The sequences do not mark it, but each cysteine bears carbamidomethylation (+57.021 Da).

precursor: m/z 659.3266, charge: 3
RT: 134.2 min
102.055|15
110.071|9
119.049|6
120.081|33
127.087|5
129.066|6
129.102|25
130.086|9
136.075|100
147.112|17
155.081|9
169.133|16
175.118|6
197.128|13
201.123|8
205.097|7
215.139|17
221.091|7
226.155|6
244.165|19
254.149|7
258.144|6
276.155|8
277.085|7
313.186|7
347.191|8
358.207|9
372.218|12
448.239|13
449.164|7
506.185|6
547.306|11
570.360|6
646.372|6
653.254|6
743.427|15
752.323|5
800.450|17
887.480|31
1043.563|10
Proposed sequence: ESSYGFVYGVSGPVVTAEK
Match confidence: 99%
Lower-ranked matches: n/a
Formula: C90H134N20O30 | Theoretical neutral mass: 1974.9575 Da | Explained intensity: 82% | Backbone bonds with an ion: 10 of 18 | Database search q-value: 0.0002 | Taxon: Brugia malayi | Observed mass: 1974.958 Da | Order not fixed by the main ion series: E1-Y8, G9-V10
What each peak is:
102.055|15 = a1+
110.071|9 = unassigned
119.049|6 = unassigned
120.081|33 = F immonium
127.087|5 = int(GP-CO)
129.066|6 = unassigned
129.102|25 = y1-H2O+
130.086|9 = y1-NH3+
136.075|100 = Y immonium
147.112|17 = y1+
155.081|9 = int(GP)
169.133|16 = int(PV-CO)
175.118|6 = unassigned
197.128|13 = int(PV)
201.123|8 = int(VT)
205.097|7 = int(GF)
215.139|17 = unassigned
221.091|7 = int(YG)
226.155|6 = unassigned
244.165|19 = unassigned
254.149|7 = int(GPV)
258.144|6 = y2-H2O+
276.155|8 = y2+
277.085|7 = unassigned
313.186|7 = unassigned
347.191|8 = y3+
358.207|9 = unassigned
372.218|12 = y7++
448.239|13 = y4+
449.164|7 = b4-H2O+
506.185|6 = b5-H2O+
547.306|11 = y5+
570.360|6 = unassigned
646.372|6 = y6+
653.254|6 = b6-H2O+
743.427|15 = y7+
752.323|5 = b7-H2O+
800.450|17 = y8+
887.480|31 = y9+
1043.563|10 = y11+

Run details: Origin (species): Brugia malayi. Recorded for this sample: material: whole worms; time: adult male; treatment: PNGase F deglycosylation in 18O water; extract: total tryptic peptides (no enrichment). The peptides come from proteins digested with trypsin. Acquisition instrument: Q Exactive.